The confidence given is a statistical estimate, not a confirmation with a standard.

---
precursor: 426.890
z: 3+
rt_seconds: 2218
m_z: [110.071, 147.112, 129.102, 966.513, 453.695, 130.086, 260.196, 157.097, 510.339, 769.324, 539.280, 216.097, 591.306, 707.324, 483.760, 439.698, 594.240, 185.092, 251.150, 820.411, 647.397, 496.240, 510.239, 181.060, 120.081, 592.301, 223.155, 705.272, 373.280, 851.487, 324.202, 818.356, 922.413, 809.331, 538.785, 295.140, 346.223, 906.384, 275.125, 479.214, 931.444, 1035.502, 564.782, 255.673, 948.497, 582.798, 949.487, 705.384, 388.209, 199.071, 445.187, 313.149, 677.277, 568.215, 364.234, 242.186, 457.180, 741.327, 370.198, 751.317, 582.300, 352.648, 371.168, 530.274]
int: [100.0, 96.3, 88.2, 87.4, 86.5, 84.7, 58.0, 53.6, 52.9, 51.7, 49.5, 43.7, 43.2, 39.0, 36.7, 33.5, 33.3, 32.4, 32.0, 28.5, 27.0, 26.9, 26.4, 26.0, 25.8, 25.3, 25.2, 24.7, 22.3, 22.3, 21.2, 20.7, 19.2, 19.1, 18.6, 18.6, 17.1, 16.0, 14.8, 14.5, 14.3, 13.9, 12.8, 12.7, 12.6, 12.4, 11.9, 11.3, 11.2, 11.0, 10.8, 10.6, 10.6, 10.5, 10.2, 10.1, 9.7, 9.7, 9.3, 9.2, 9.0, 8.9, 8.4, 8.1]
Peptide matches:
  PSQN(+0.98)GFHHILK 99%
Calculated monoisotopic mass: 1277.6517 Da
Bond coverage: 9 of 10
Protein: Natural killer cell receptor 2B4 (CD244, Q9BZW8)
Species: Homo sapiens
Neutral mass: 1277.648 Da
Order not fixed by the main ion series: G5-F6
Peaks accounted for: y1 (147.112) | y2 (260.196) | y3 (373.280) | y4 (510.339) | y4^2+ (255.673) | y5 (647.397) | y5^2+ (324.202) | y7 (851.487) | y8 (966.513) | y8^2+ (483.760) | y10^2+ (591.306) | b2 (185.092) | b3 (313.149) | b7 (769.324) | b8 (906.384) | b8^2+ (453.695) | b9^2+ (510.239) | y1-H2O (129.102) | y1-NH3 (130.086) | y2-H2O (242.186) | y8-NH3 (949.487) | y9-NH3^2+ (539.280) | y10-H2O^2+ (582.300) | y10-NH3^2+ (582.798) | b3-H2O (295.140) | b7-H2O (751.317) | b8-NH3^2+ (445.187) | a2 (157.097) | a7 (741.327) | internal SQ (216.097) | internal HI-CO (223.155) | internal HI (251.150) | internal HH (275.125) | internal HIL (364.234) | internal HHI (388.209) | internal N(+0.98)GFH (457.180) | internal GFHH (479.214) | imm(H) (110.071) | imm(F) (120.081)

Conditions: Source organism: Homo sapiens. Fragmentation technique: HCD.